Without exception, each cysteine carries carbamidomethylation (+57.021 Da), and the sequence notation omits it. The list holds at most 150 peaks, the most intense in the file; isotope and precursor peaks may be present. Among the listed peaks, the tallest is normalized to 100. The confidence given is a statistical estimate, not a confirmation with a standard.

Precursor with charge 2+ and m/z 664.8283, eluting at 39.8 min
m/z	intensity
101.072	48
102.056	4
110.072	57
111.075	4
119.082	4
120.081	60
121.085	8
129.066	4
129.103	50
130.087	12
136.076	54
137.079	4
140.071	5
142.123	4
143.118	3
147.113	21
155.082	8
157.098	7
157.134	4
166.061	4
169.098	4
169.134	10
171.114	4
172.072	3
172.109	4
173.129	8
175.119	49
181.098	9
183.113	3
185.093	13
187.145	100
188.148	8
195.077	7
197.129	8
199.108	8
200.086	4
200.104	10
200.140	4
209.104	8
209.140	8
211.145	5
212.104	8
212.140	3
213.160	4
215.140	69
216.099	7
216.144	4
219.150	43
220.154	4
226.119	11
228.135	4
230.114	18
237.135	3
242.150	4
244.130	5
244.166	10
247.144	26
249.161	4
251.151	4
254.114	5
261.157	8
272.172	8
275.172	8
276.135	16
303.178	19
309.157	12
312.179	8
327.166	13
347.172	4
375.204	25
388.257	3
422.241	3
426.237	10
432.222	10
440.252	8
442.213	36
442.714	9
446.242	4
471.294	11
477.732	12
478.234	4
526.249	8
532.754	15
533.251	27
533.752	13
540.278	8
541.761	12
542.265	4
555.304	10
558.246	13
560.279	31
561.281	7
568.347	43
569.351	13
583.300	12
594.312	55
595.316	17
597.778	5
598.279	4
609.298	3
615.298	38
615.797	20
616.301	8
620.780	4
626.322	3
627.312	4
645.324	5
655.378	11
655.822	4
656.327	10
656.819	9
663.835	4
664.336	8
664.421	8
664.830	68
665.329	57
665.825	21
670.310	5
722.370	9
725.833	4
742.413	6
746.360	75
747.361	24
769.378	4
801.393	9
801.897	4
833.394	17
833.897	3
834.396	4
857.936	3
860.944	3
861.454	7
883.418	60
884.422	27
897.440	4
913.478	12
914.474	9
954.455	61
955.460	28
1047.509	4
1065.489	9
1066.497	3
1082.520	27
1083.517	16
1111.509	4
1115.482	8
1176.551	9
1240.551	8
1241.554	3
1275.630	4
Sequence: VFQAHWQEGAR (confident)
Calculated monoisotopic mass: 1327.6422 Da
Mass error: -0.1 ppm
Bond coverage: 9 of 10
Source protein: ATP-binding cassette sub-family C member 10 (ABCC10, Q5T3U5)
Position in protein: 262-272
Organism: Homo sapiens
Measured neutral mass: 1327.642 Da
Order taken from the database: G9-A10
Peaks accounted for:
y1 +R	175.119
y3 +GA	303.178
y4 +E	432.222
y5 +Q	560.279
y6 +W	746.360
y7 +H	883.418
y7²⁺	442.213
y8 +A	954.455
y8²⁺	477.732
y9 +Q	1082.520
y9²⁺	541.761
y10²⁺ +F	615.298
b2 +VF	247.144
b3 +Q	375.204
b4 +A	446.242
b5 +H	583.300
b6 +W	769.378
b7 +Q	897.440
y9-H2O²⁺	532.754
b9-H2O	1065.489
b9-H2O²⁺	533.251
a2	219.150
a5	555.304
prec-H2O²⁺	655.822
prec²⁺	664.830
internal-GA	129.066
internal-QA-CO	172.109
internal-QA	200.104
internal-AH	209.104
internal-FQ	276.135
internal-FQA	347.172
imm. Q	101.072
imm. E	102.056
imm. H	110.072
imm. F	120.081
imm. H isotope	111.075
imm. F isotope	121.085
a2 isotope	220.154
y7²⁺ isotope	442.714
y8²⁺ isotope	478.234
b9-H2O²⁺ isotope	533.752
y9²⁺ isotope	542.265
y5 isotope	561.281
y10²⁺ isotope	615.797
y10²⁺ 2nd isotope	616.301
prec²⁺ isotope	665.329
prec²⁺ 2nd isotope	665.825
y6 isotope	747.361
y7 isotope	884.422
y8 isotope	955.460
b9-H2O isotope	1066.497
y9 isotope	1083.517

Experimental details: The sample under study is from Homo sapiens. The sample: material: bladder tissue; method: LC-MS/MS, Q Exactive HF. Protein digestion was performed with trypsin. Acquired with HCD fragmentation.